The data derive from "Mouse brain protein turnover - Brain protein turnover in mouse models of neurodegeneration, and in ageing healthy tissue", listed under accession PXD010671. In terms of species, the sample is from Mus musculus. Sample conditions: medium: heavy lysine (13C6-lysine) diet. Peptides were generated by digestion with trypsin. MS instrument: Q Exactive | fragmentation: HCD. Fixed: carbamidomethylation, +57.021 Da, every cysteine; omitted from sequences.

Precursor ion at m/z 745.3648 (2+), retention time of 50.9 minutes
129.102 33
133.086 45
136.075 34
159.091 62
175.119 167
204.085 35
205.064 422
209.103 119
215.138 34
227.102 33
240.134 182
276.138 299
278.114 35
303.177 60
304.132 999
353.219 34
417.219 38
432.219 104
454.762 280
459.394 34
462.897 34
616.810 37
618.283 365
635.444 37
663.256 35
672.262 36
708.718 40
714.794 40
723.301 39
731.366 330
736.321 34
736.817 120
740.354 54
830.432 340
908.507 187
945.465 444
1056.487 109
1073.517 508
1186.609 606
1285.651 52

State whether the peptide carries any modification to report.
Yes, the peptide carries oxidation on M1.

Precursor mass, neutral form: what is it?
Neutral mass = 2 × (m/z − 1.00728) = 1488.715 Da.

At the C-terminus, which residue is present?
Arginine (R)

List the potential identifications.
M(ox)GVIQDVLGEEQR
Certainty: 99%
Not ruled out: none in contention

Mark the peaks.
304.132 b3+
1186.609 y10+
1073.517 y9+
945.465 y8+
205.064 b2+
618.283 y5+
830.432 y7+
731.366 y6+
276.138 a3+
240.134 b3-CH4SO+
175.119 y1+
1056.487 y9-NH3+
432.219 y3+
303.177 y2+
417.219 b4+
353.219 b4-CH4SO+

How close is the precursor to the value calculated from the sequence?
Expected m/z 745.3694; deviation -6.2 ppm.

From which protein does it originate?
Rho GTPase-activating protein 35 (Arhgap35, Q91YM2), residues 517 to 529.